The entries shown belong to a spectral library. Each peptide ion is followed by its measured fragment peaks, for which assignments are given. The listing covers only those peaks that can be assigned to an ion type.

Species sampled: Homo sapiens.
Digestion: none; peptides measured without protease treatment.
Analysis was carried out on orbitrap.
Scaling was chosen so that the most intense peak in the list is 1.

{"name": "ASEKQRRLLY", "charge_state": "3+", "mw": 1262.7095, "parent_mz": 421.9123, "mz_array": [101.072, 102.056, 131.082, 136.076, 159.077, 182.082, 189.088, 217.081, 398.232, 415.910, 424.760, 428.746, 480.295, 488.808, 544.323, 544.815, 553.330, 588.332, 596.845, 831.485], "intensity_array": [0.04, 0.05, 0.09, 0.20, 0.05, 0.08, 0.04, 0.03, 0.15, 0.02, 0.05, 0.02, 0.05, 0.28, 0.05, 0.03, 0.40, 0.05, 1.00, 0.02], "assignment": ["imm(Q)", "imm(E)", "a2", "imm(Y)", "b2", "y1", "internal-SE-CO", "internal-SE", "y9 3+", "parent-H2O 3+", "y6 2+", "b7 2+", "y7-NH3 2+", "y7 2+", "y8-H2O 2+", "y8-NH3 2+", "y8 2+", "y9-NH3 2+", "y9 2+", "y6-NH3"]}
Probability correct: 99%